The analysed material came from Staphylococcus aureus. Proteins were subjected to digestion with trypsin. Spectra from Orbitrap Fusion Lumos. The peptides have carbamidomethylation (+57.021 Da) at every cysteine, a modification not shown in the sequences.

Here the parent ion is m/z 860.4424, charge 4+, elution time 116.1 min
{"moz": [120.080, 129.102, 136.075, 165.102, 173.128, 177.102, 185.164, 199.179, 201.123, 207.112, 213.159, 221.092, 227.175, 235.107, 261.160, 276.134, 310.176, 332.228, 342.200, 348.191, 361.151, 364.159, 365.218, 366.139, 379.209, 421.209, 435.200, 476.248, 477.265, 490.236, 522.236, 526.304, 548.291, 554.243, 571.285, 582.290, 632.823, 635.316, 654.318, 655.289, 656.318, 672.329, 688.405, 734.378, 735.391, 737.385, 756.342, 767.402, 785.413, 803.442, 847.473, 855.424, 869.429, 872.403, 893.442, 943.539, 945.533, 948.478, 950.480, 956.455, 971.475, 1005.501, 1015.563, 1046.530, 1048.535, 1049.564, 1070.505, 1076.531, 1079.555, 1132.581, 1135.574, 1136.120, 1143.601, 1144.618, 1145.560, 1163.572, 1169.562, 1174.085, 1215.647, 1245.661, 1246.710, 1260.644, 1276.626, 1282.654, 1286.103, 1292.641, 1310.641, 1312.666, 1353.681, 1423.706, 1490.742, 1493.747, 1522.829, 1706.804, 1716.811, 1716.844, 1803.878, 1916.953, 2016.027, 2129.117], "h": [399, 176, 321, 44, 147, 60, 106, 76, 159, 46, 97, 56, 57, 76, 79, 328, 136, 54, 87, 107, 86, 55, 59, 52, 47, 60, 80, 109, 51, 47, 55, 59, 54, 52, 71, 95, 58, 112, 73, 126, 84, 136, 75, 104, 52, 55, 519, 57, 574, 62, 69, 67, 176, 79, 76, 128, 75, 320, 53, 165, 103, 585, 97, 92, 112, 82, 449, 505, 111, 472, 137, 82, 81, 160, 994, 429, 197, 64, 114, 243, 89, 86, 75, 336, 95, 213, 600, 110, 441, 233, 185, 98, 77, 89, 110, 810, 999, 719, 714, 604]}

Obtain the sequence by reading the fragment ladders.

The uncharged mass of the precursor at m/z 860.4424 (4+) is 3437.740 Da.

The y series is read from the C-terminus and starts from water plus a proton (19.018):
y2 310.176: +291.158 = possibly K + Y
y4 554.243: +244.067 = possibly D + E
y5 655.289: +101.046 = T
y6 756.342: +101.053 = T
y7 869.429: +113.087 = L/I
y8 956.455: +87.026 = S
y9 1070.505: +114.050 = N
y10 1169.562: +99.057 = V
y11 1282.654: +113.092 = L/I
y12 1353.681: +71.027 = A
y13 1490.742: +137.061 = H
y15 1716.844: +226.102 = possibly E + P
y16 1803.878: +87.034 = S
y17 1916.953: +113.075 = L/I
y18 2016.027: +99.074 = V
y19 2129.117: +113.090 = L/I
From the final y ion to the full peptide (MH+): 1309.63 = an unresolved gap

b ladder, starting at 1.007 for a proton, read from the N-terminus:
b 571.285: +570.278 = an unresolved gap
b 672.329: +101.044 = T
b 785.413: +113.084 = L/I
b 948.478: +163.065 = Y
b 1005.501: +57.023 = G
b 1076.531: +71.030 = A
b 1163.572: +87.041 = S
b 1310.641: +147.069 = F
b 1423.706: +113.065 = L/I

What the steps support is (570.278 Da)TLYGASFLVLS(226.102 Da)HALVNSLTT(244.067 Da)(291.158 Da); they leave the rest open. L stands for leucine or isoleucine, which have the same mass.

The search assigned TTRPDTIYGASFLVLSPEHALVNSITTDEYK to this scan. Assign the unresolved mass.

570.278: TTRPD, 570.276 by calculation
226.102: PE, 226.095 by calculation
244.067: DE, 244.070 by calculation
291.158: YK, 291.158 by calculation
Calculated mass 3437.735 Da; observed 3437.740 Da.

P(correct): 99%
Peak annotations: 120.080 immonium F | 129.102 y1-H2O+ | 136.075 immonium Y | 173.128 LS-CO internal | 185.164 LV-CO internal | 201.123 LS internal | 207.112 SF-CO internal | 213.159 LV internal | 221.092 YG internal | 235.107 SF internal | 261.160 FL internal | 310.176 y2+ | 348.191 SFL internal | 364.159 PEH internal | 421.209 y3-H2O+ | 435.200 PEHA internal | 554.243 y4+ | 571.285 b5+ | 582.290 b11++ | 632.823 y11-H2O++ | 654.318 b6-H2O+ | 655.289 y5+ | 672.329 b6+ | 756.342 y6+ | 767.402 b7-H2O+ | 785.413 b7+ | 869.429 y7+ | 893.442 y16-H2O++ | 948.478 b8+ | 950.480 y17-NH3++ | 956.455 y8+ | 1005.501 b9+ | 1048.535 a10+ | 1070.505 y9+ | 1076.531 b10+ | 1079.555 y29+++ | 1135.574 b21++ | 1145.560 b11-H2O+ | 1163.572 b11+ | 1169.562 y10+ | 1282.654 y11+ | 1292.641 b12-H2O+ | 1310.641 b12+ | 1353.681 y12+ | 1423.706 b13+ | 1490.742 y13+ | 1716.844 y15+ | 1803.878 y16+ | 1916.953 y17+ | 2016.027 y18+ | 2129.117 y19+